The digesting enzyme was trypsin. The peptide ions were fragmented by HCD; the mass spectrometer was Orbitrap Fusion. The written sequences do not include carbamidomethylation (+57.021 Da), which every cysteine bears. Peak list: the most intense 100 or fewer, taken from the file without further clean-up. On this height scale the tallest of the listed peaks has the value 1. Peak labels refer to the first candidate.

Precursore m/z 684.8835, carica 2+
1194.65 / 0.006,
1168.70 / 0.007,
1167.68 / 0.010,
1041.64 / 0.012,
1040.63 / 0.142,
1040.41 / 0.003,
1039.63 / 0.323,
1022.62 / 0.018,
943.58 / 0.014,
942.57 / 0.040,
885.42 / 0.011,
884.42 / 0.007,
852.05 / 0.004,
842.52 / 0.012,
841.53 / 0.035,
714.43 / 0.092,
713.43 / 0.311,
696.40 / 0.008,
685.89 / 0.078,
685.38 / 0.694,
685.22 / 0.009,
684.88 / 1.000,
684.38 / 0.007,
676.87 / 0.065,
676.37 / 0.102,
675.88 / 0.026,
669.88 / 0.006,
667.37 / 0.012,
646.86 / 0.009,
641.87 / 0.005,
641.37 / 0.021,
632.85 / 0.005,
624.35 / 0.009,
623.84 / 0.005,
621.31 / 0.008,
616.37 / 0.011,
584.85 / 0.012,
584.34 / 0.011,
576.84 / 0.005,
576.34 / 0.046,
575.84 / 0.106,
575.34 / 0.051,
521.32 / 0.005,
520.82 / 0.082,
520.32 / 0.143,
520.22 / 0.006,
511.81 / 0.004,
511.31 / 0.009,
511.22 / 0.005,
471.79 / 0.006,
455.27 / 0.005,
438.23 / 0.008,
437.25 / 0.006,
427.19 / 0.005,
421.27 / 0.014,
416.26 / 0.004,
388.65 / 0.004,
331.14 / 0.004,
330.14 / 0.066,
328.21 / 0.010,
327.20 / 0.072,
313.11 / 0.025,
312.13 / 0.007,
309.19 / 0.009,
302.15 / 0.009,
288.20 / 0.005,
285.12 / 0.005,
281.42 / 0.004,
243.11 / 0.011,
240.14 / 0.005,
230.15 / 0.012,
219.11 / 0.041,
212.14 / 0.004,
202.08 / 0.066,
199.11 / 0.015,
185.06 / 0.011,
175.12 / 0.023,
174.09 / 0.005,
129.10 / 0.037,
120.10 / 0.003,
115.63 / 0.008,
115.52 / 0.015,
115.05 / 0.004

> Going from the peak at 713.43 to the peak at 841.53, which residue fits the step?
The difference is 128.10, which corresponds to lysine (K), residue mass 128.09.

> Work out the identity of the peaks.
174.09  a2
175.12  y1
185.06  b2-NH3
199.11  internal PT
202.08  b2
212.14  internal TK-H2O
230.15  internal TK
243.11  internal NQ
288.20  y2
302.15  a3
309.19  internal PTK-H2O
312.13  b3-H2O
313.11  b3-NH3
327.20  internal PTK
328.21  internal PTK M+1
330.14  b3
331.14  b3 M+1
416.26  y3
421.27  y7++
427.19  b4
471.79  y8++
511.22  b5-NH3
511.31  y9-H2O++
511.81  y9-H2O++ M+1
520.32  y9++
520.82  y9++ M+1
521.32  y9++ M+2
575.34  y10-H2O++
575.84  y10-NH3++
576.34  y10-NH3++ M+1
576.84  y10-NH3++ M+2
584.34  y10++
584.85  y10++ M+1
616.37  y5
632.85  y11-NH3++
641.37  y11++
641.87  y11++ M+1
675.88  parent-H2O++
676.37  parent-NH3++
676.87  parent-NH3++ M+1
684.88  parent++
685.38  parent++ M+1
685.89  parent++ M+2
696.40  y6-NH3
713.43  y6
714.43  y6 M+1
841.53  y7
842.52  y7 M+1
942.57  y8
943.58  y8 M+1
1039.63  y9
1040.63  y9 M+1
1041.64  y9 M+2
1167.68  y10
1194.65  b11

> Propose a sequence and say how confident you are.
SNQPTKPSLQLR (prob. 99%)

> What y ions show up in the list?
y1, y2, y3, y5, y6, y7, y8, y9, y10 and y11.

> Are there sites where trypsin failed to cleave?
Missed sites: 0.